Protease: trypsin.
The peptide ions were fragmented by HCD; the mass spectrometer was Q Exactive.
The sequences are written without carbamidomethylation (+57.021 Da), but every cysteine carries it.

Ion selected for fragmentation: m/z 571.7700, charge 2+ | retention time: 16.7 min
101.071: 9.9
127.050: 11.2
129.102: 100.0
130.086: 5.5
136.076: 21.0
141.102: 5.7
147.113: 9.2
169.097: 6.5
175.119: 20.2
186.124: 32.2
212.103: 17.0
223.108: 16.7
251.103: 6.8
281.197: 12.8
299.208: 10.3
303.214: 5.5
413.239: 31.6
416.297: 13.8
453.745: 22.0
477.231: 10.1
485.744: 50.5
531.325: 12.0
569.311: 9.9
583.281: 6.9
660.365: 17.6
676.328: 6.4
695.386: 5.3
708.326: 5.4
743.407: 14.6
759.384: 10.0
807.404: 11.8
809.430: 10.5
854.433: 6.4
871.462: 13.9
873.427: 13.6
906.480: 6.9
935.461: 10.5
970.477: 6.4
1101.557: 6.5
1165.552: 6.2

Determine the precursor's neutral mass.
It comes to 1141.525 Da, via (m/z − 1.00728) × 2.

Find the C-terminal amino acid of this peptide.
K (lysine).

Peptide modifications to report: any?
Yes, it has oxidation to kynurenine on W5 and oxidation on M7.

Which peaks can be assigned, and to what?
y1 +K: 147.113
y4 +FM[+15.9949]K: 569.311
y5 +W[+3.9949]: 759.384
y6 +N: 873.427
y7 +P: 970.477
y7²⁺: 485.744
y1-H2O: 129.102
y1-NH3: 130.086
y5-CH4SO: 695.386
y6-CH4SO: 809.430
y7-CH4SO: 906.480
y7-CH4SO²⁺: 453.745
y7-NH3²⁺: 477.231

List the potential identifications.
- GDPNW[+3.9949]FM[+15.9949]KK, 0.90

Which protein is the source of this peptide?
Transgelin (TAGLN, Q01995), residues 147 to 155.

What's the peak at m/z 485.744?
The ion observed at m/z 485.744 is y7²⁺. It represents the last 7 residues (PNWFMKK), charge 2+.

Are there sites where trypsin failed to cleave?
1 skipped, after K8.